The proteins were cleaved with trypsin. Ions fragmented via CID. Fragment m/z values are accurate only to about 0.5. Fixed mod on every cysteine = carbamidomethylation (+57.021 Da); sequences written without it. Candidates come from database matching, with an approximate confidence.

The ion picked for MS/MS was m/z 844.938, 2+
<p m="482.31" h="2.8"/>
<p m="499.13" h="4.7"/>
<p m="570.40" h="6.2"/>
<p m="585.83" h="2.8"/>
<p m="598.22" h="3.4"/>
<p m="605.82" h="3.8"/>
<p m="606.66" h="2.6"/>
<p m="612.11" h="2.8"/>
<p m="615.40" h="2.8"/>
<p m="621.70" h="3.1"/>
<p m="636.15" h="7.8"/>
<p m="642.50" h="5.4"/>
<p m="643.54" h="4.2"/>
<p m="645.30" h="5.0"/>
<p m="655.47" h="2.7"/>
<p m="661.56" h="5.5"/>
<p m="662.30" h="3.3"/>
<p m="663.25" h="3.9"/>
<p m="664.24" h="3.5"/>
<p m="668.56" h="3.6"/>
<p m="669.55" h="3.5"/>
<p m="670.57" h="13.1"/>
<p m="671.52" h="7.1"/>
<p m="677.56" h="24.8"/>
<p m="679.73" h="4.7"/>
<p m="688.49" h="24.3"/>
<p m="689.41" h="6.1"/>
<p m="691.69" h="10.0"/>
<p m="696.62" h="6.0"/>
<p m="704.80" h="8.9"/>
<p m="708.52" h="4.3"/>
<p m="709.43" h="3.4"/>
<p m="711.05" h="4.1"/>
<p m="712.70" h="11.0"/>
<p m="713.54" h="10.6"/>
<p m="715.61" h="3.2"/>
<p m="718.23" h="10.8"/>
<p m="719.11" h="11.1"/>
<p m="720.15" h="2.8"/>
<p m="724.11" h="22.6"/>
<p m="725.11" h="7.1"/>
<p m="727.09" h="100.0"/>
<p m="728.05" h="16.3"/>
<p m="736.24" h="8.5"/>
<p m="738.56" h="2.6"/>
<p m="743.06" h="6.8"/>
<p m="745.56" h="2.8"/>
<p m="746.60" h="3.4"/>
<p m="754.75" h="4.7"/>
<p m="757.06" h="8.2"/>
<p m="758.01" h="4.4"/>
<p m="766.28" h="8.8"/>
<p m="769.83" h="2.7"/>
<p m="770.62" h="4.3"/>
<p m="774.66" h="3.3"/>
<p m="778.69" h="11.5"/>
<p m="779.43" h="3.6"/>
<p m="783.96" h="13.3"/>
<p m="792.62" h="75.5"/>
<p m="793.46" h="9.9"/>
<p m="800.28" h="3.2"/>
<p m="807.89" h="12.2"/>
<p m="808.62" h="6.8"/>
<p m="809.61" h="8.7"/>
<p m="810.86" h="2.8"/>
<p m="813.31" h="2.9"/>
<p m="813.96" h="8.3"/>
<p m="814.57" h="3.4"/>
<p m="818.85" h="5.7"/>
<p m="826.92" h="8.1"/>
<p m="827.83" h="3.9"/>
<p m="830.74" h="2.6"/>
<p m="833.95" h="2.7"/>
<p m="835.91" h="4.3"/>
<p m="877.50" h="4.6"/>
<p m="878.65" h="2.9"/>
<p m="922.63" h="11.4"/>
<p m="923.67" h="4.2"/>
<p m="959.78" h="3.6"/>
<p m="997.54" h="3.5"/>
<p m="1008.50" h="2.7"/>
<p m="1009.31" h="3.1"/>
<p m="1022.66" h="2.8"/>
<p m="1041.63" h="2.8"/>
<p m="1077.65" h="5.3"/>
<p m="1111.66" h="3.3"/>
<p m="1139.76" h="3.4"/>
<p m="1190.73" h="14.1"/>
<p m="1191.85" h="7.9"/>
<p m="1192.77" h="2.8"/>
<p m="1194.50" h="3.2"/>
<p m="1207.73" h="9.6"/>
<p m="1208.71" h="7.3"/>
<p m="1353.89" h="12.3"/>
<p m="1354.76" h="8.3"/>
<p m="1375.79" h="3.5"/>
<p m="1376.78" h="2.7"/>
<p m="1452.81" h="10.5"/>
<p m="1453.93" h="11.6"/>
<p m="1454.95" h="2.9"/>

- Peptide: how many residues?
  The peptide is 15 residues long.

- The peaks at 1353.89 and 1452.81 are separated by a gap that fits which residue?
  The gap comes to 98.92. The residue that fits is valine (V), residue mass 99.07.

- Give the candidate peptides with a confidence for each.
  LEAPAPIDRNIYVMS [very high]

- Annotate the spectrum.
  997.54: y8+
1207.73: y10+
1375.79: y12+
688.49: y12++
724.11: y13++
1077.65: b10+
1190.73: b11+
1353.89: b12+
677.56: b12++
1452.81: b13+
727.09: b13++
792.62: b14++
708.52: y6-H2O+
1191.85: b11+ isotope
1208.71: y10+ isotope
1354.76: b12+ isotope
1376.78: y12+ isotope
1453.93: b13+ isotope

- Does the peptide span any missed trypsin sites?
  1 altogether: after R9.

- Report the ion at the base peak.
  Peak at m/z 727.09, assigned b13++: the first 13 residues (LEAPAPIDRNIYV), charge 2+.